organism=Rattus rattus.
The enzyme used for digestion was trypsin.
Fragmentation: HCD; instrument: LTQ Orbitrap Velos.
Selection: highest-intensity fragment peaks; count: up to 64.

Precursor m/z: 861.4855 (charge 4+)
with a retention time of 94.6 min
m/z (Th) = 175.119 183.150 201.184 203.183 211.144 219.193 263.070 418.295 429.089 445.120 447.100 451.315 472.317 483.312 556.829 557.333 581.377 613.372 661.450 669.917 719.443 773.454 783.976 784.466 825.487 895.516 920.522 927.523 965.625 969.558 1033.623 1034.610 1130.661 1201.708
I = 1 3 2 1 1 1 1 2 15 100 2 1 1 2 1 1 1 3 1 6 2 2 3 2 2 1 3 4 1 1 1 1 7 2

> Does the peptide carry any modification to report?
Yes. Present: an iTRAQ 8-plex tag on the N-terminus, an iTRAQ 8-plex tag on K2, oxidation on M4 and oxidation on M12.

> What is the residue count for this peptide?
It contains 25 residues.

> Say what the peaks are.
[(175.119, "y1"), (418.295, "b1"), (472.317, "y4"), (483.312, "b3++"), (556.829, "b4++"), (557.333, "y10-NH3++"), (613.372, "b5++"), (669.917, "b6++"), (719.443, "b7++"), (773.454, "y7"), (783.976, "b8++"), (784.466, "b8++ iso1"), (825.487, "b9-H2O++"), (920.522, "y8"), (927.523, "b11++"), (965.625, "b3"), (1033.623, "y9"), (1034.610, "y9 iso1"), (1130.661, "y10"), (1201.708, "y11")]

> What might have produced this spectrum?
[+304.2054]-LK[+304.2054]DM[+15.9949]LIVETADM[+15.9949]LQAPLFTAEALLR, probability 99%

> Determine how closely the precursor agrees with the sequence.
Compared with the calculated m/z (861.4842), the error amounts to +1.5 ppm.